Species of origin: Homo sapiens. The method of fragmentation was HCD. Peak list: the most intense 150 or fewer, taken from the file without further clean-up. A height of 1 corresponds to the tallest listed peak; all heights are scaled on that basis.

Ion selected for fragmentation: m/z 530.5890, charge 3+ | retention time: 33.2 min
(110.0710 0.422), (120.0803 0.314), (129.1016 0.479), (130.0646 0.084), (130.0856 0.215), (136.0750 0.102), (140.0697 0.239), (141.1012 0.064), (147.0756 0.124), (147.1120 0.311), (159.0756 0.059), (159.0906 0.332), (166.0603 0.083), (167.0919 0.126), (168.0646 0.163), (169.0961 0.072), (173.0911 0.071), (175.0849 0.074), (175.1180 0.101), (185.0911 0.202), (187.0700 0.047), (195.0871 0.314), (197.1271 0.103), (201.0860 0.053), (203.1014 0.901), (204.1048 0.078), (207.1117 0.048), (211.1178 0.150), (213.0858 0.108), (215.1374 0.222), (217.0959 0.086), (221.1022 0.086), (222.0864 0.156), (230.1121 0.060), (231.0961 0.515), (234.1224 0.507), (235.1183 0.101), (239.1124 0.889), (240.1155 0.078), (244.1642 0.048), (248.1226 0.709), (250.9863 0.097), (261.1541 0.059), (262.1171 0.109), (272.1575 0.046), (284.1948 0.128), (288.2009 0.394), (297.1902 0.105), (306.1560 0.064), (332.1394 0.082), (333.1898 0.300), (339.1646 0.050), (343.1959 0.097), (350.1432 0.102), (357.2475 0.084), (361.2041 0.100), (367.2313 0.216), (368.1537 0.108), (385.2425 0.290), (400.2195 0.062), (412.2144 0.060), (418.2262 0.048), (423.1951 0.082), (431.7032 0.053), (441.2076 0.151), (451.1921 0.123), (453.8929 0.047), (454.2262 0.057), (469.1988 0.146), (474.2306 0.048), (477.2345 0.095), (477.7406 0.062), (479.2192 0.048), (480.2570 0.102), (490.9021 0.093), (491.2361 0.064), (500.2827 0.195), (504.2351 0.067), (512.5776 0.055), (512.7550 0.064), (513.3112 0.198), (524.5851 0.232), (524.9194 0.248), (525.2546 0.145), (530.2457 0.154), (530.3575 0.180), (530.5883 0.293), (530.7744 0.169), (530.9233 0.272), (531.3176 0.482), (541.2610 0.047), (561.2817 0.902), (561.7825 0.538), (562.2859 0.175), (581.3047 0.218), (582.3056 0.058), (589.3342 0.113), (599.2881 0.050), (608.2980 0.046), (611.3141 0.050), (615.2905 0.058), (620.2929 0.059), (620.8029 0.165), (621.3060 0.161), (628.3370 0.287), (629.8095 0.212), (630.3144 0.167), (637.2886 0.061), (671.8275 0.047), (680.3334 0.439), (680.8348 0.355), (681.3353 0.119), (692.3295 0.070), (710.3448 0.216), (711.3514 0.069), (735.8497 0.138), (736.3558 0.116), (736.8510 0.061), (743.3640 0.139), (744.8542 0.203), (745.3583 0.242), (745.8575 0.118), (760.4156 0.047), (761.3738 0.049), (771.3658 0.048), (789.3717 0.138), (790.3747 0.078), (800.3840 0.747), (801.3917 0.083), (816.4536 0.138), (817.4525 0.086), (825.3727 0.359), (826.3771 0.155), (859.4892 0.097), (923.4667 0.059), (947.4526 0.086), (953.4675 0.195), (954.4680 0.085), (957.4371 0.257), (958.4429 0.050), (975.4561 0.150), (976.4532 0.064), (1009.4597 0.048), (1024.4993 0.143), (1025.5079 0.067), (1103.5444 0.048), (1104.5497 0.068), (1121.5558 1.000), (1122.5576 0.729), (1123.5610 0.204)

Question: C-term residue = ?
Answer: K (lysine).

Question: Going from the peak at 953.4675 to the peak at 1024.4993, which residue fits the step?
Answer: That is a gap of 71.0318, so it matches alanine (A) (residue mass 71.0371).

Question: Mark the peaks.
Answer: y1 +K 147.1120, y2 +W 333.1898, y3 +F 480.2570, y4 +T 581.3047, y5 +E 710.3448, y6 +D 825.3727, y7 +K 953.4675, y7^2+ 477.2345, y8 +A 1024.4993, y8^2+ 512.7550, y9 +P 1121.5558, y9^2+ 561.2817, y10^2+ +H 629.8095, y11^2+ +T 680.3334, y11^3+ 453.8929, y12^2+ +E 744.8542, b2 +TE 231.0961, b3 +T 332.1394, b4 +H 469.1988, b6 +PA 637.2886, b9 +KDE 1009.4597, y1-H2O 129.1016, y1-NH3 130.0856, y5-H2O 692.3295, y9-H2O 1103.5444, y10-H2O^2+ 620.8029, y12-H2O^2+ 735.8497, b2-H2O 213.0858, b4-H2O 451.1921, b8-H2O^2+ 431.7032, a2 203.1014, a4 441.2076, prec-H2O^3+ 524.5851, prec^3+ 530.5883, int. PA-CO 141.1012, int. PA 169.0961, int. TH-CO 211.1178, int. TH-H2O 221.1022, int. HP 235.1183, int. TH 239.1124, int. PAK 297.1902, int. HPA 306.1560, int. ETH-H2O 350.1432, int. ETH 368.1537, int. PAKD 412.2144, int. PAKDE 541.2610, H immonium 110.0710, F immonium 120.0803, W immonium 159.0906, a2 iso1 204.1048, int. TH iso1 240.1155, y11^3+ iso1 454.2262, y7^2+ iso1 477.7406, prec-H2O^3+ iso1 524.9194, prec-H2O^3+ iso2 525.2546, prec^3+ iso1 530.9233, y9^2+ iso1 561.7825, y9^2+ iso2 562.2859, y4 iso1 582.3056, y10-H2O^2+ iso1 621.3060, y10^2+ iso1 630.3144, y11^2+ iso1 680.8348, y11^2+ iso2 681.3353, y5 iso1 711.3514, y12-H2O^2+ iso1 736.3558, y12-H2O^2+ iso2 736.8510, y12^2+ iso1 745.3583, y12^2+ iso2 745.8575, y6 iso1 826.3771, y7 iso1 954.4680, y8 iso1 1025.5079, y9 iso1 1122.5576, y9 iso2 1123.5610

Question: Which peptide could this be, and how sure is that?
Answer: TETHPAKDETFWK
How sure: 0.99
Also possible: -